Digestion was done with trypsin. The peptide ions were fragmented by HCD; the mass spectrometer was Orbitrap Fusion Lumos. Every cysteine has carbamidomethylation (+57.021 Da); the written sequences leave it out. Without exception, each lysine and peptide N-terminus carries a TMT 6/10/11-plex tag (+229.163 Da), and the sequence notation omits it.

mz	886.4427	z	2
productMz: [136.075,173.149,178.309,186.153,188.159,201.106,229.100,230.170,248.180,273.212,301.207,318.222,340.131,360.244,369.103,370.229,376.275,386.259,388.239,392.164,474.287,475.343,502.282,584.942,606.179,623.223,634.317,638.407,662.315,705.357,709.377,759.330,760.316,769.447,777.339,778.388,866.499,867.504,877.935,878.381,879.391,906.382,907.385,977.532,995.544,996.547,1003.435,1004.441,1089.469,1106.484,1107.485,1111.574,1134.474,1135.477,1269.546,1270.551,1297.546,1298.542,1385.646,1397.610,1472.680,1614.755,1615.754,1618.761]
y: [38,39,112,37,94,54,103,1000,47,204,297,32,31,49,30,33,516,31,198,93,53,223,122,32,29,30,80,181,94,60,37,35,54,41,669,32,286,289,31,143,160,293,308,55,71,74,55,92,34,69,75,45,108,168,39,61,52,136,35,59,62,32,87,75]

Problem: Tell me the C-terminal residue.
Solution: It is lysine (K).

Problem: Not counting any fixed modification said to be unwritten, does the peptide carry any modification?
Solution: No, nothing to report.

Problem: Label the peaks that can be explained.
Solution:
- 136.08: Y immonium
- 201.11: int. PM-28
- 229.10: int. PM
- 230.17: cleaved tag
- 273.21: a1
- 301.21: b1
- 360.24: a2
- 370.23: b2-18
- 376.28: y1
- 388.24: b2
- 392.16: int. PMY
- 474.29: a3
- 475.34: y2
- 502.28: b3
- 634.32: a4
- 638.41: y3
- 662.32: b4
- 759.33: b5-18
- 760.32: b5-17
- 769.45: y4
- 777.34: b5
- 866.50: y5
- 867.50: y5 M+1
- 877.94: p-17(2+)
- 878.38: a6
- 879.39: a6 M+1
- 906.38: b6
- 907.39: b6 M+1
- 977.53: y6-18
- 995.54: y6
- 996.55: y6 M+1
- 1003.44: b7
- 1106.48: a8
- 1107.49: a8 M+1
- 1134.47: b8
- 1269.55: a9
- 1270.55: a9 M+1
- 1297.55: b9

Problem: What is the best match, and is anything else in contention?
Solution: ASNCDEPMYVK (prob. 0.99)